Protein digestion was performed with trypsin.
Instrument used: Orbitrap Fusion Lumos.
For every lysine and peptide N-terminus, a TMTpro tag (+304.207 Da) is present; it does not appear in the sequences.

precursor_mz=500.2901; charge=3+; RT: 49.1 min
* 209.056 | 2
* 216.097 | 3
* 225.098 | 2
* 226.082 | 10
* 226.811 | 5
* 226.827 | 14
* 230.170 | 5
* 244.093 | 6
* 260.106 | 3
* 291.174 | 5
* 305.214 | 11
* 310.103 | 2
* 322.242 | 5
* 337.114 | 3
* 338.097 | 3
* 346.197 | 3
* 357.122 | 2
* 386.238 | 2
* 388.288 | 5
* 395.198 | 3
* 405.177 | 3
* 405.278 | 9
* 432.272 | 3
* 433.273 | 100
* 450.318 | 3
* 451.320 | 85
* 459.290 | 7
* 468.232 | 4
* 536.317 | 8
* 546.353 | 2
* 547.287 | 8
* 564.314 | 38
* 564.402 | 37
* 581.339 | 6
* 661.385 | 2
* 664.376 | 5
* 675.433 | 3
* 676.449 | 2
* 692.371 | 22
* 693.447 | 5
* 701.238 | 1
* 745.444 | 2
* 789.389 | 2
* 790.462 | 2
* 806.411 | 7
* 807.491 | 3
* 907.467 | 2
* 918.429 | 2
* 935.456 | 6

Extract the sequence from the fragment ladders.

A precursor at m/z 500.2901 with charge 3+ means a neutral mass of 1497.848 Da.

y series, reading in from the C-terminus, initial value water plus a proton (19.018):
y1 451.320: +432.302 = K(+304.21)
y2 564.402: +113.082 = L/I
y3 693.447: +129.045 = E
y4 807.491: +114.044 = N
From: last y ion; to: whole peptide (MH+); difference: 691.36 = a stretch of undetermined residues

The b ladder begins at 1.007 (a proton) and is read from the N-terminus:
b1 433.273: +432.266 = Q with the terminal +304.21
b2 564.314: +131.041 = M
b3 692.371: +128.057 = Q
b4 806.411: +114.040 = N
b5 935.456: +129.045 = E
The gap from the last b ion to the whole peptide (MH+, less water) is 545.39, which corresponds to a gap that could be K(+304.21) + L/I

Result: QMQNELK, 1497.847 Da (calculated). The ladders do not distinguish L from I.

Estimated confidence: 99%
Ions assigned:
mz,ion
216.097,internal NE-CO
226.082,internal NE-H2O
244.093,internal NE
260.106,internal MQ
305.214,tag ion
405.278,a1
433.273,b1
451.320,y1
536.317,a2
547.287,b2-NH3
564.314,b2
564.402,y2
664.376,a3
675.433,y3-H2O
692.371,b3
693.447,y3
789.389,b4-NH3
790.462,y4-NH3
806.411,b4
807.491,y4
907.467,a5
918.429,b5-NH3
935.456,b5